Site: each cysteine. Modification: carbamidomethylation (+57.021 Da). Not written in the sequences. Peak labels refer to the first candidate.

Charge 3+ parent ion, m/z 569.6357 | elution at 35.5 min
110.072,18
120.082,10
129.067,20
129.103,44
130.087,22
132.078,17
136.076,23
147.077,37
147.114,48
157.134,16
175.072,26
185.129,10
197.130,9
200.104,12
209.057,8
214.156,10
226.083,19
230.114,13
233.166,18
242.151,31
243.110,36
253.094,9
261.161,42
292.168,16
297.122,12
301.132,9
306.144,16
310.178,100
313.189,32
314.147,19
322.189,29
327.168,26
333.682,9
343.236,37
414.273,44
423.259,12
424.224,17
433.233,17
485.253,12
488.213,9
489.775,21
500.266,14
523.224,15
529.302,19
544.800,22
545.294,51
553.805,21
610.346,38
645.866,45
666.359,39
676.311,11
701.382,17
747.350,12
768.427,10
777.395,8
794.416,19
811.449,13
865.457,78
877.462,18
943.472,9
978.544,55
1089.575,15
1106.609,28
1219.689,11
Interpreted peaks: 147.114 (y1); 343.236 (y3); 414.273 (y4); 529.302 (y5); 666.359 (y6); 333.682 (y6 2+); 794.416 (y7); 865.457 (y8); 433.233 (y8 2+); 978.544 (y9); 489.775 (y9 2+); 1106.609 (y10); 553.805 (y10 2+); 1219.689 (y11); 610.346 (y11 2+); 645.866 (y12 2+); 175.072 (b2); 488.213 (b5); 129.103 (y1-H2O); 130.087 (y1-NH3); 777.395 (y7-NH3); 424.224 (y8-H2O 2+); 1089.575 (y10-NH3); 544.800 (y10-H2O 2+); 545.294 (y10-NH3 2+); 701.382 (y13-NH3 2+); 147.077 (a2); 157.134 (internal AI-CO); 185.129 (internal AI); 197.130 (internal PV); 200.104 (internal QA); 214.156 (internal IQ-CO); 242.151 (internal IQ); 243.110 (internal NQ); 253.094 (internal HD); 313.189 (internal QAI); 314.147 (internal NQA); 110.072 (H immonium)
Best candidate: SSNQAIQIAQHDAPVK [0.99]
Modified residues: none | Chemical formula: C72H119N23O25 | Calculated monoisotopic mass: 1705.8747 Da | Bonds covered: 12 of 15 | From protein: mRNA export factor RAE1 (RAE1, P78406) | Position in protein: 116-131 | Taxon: Homo sapiens | Precursor neutral mass: 1705.885 Da | Order not fixed by the main ion series: N3-Q4, P14-V15

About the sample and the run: Taxon: Homo sapiens. The peptide ions were fragmented by HCD.